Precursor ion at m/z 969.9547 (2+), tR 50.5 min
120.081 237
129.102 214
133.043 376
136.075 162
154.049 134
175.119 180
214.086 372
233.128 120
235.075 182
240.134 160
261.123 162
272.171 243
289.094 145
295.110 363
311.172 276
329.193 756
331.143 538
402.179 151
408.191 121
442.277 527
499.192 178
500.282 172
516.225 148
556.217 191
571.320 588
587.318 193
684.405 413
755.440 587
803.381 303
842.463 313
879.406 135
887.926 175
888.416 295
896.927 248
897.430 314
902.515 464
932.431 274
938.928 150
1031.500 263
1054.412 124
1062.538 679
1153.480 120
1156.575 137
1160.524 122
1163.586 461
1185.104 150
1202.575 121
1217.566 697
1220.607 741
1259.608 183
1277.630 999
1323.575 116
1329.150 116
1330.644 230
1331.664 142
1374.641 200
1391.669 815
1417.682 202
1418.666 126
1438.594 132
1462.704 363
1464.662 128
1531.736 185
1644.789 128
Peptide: FM[+15.9949]LNSLGEVESESPVER (confidence 90%)
Calculated mass: 1937.9041 Da; Mass error: -4.7 ppm; Share of listed intensity explained: 21%; Order not fixed by the main ion series: F1-M2, S11-E12, P14-E16
Fragment matches: 175.12 (y1); 500.28 (y4); 587.32 (y5); 803.38 (y7); 932.43 (y8); 1031.50 (y9); 1160.52 (y10); 1217.57 (y11); 1330.64 (y12); 1417.68 (y13); 1531.74 (y14); 1644.79 (y15); 295.11 (b2); 408.19 (b3); 887.93 (y16-NH3^2+); 120.08 (imm(F))

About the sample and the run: Digestion: trypsin. Note that fragmentation was by HCD.